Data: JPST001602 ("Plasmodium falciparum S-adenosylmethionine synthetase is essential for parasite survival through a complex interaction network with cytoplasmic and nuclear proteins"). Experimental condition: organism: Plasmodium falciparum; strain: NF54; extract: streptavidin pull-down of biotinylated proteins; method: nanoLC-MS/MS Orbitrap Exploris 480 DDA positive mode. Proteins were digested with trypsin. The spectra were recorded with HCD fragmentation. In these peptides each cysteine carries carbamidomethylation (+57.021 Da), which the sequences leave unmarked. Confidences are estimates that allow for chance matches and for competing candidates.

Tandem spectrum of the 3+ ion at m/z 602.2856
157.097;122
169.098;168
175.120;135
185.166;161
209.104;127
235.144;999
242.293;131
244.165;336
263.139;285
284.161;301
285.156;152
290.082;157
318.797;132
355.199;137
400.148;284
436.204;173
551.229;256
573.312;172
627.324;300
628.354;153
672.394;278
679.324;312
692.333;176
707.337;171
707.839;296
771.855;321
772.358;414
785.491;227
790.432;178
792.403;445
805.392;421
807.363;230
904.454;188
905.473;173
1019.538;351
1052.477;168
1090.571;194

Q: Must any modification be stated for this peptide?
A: None to report.

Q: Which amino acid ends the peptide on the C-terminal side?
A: R = arginine.

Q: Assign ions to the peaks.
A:
a(2)	235.144
y(6)	792.403
y(12)(2+) M+1	772.358
y(8)	1019.538
y(12)(2+)	771.855
y(5)	679.324
y(10)(2+)	627.324
b(2)	263.139
y(4)	551.229
b(13)-NH3(2+)	807.363
y(9)	1090.571
y(7)	905.473
y(3)	436.204
y(11)(2+)	707.337
internal-EC	290.082
y(1)	175.120

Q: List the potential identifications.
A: YVECYANILKDTCR, 0.99